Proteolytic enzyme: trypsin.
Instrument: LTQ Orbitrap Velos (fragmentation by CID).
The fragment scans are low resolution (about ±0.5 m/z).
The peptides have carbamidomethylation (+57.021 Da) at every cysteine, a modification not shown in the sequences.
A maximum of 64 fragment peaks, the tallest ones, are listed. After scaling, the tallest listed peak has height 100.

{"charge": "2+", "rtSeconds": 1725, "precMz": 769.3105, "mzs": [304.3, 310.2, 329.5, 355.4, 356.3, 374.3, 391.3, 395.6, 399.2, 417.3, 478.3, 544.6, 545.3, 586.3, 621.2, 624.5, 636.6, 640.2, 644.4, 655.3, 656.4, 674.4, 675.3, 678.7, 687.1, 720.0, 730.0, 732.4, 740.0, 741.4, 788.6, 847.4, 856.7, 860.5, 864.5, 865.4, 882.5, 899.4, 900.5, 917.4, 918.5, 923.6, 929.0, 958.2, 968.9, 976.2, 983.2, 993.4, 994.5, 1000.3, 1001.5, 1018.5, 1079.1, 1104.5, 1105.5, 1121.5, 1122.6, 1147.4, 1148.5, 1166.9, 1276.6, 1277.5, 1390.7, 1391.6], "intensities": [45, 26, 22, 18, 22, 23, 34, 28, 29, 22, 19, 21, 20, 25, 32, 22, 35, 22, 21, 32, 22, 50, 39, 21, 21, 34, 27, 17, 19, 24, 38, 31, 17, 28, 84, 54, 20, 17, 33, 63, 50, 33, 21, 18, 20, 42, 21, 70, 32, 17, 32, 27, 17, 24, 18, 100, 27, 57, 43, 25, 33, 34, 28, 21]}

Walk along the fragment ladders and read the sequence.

Precursor: m/z 769.3105; charge: 2+; neutral mass: 1536.606 Da.

Reading from the C-terminal end, the y series starts at water plus a proton (19.018):
y? 391.3: +372.3 = a gap consistent with W + W
y? 621.2: +229.9 = a gap that may be D + D, or E + T, or M + V (this step gives no order)
y? 864.5: +243.3 = a gap that may be D + K/Q, or E + N, or G + W, or R + S (this step gives no order)
y? 993.4: +128.9 = E
y? 1121.5: +128.1 = K/Q
Between the last y ion and the whole peptide (MH+): 416.1 = unidentified residues

The b-ion series, read from the N-terminus, with a start of 1.007 (one proton):
b? 304.3: +303.3 = a gap that may be F + R, or M(+15.99) + R (this step gives no order)
b? 417.3: +113.0 = L/I
b? 545.3: +128.0 = K/Q
b? 674.4: +129.1 = E
b? 788.6: +114.2 = N
b? 917.4: +128.8 = E
b? 1018.5: +101.1 = T
b? 1147.4: +128.9 = E
b? 1276.6: +129.2 = E
b? 1390.7: +114.1 = N
From the last b ion to the whole peptide (MH+, less water): 128.9 = E

From these steps alone: (303.3 Da)L(K/Q)ENETEENE. L stands for leucine or isoleucine, which have the same mass.

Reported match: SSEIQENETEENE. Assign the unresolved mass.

SSE accounts for the 303.3 gap (calc. 303.107).
Peptide mass: 1536.606 Da (calculated).

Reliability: confident
Identified fragments: y3 at 391.3; y5 at 621.2; y7 at 864.5; y8 at 993.4; y9 at 1121.5; b3 at 304.3; b4 at 417.3; b5 at 545.3; b6 at 674.4; b7 at 788.6; b8 at 917.4; b9 at 1018.5; b10 at 1147.4; b11 at 1276.6; b12 at 1390.7; y3-17 at 374.3; y6-18 at 732.4; y9-17 at 1104.5; b4-18 at 399.2; b8-18 at 899.4; y7 M+1 at 865.4; y8 M+1 at 994.5; y9-17 M+1 at 1105.5; y9 M+1 at 1122.6; b10 M+1 at 1148.5; b12 M+1 at 1391.6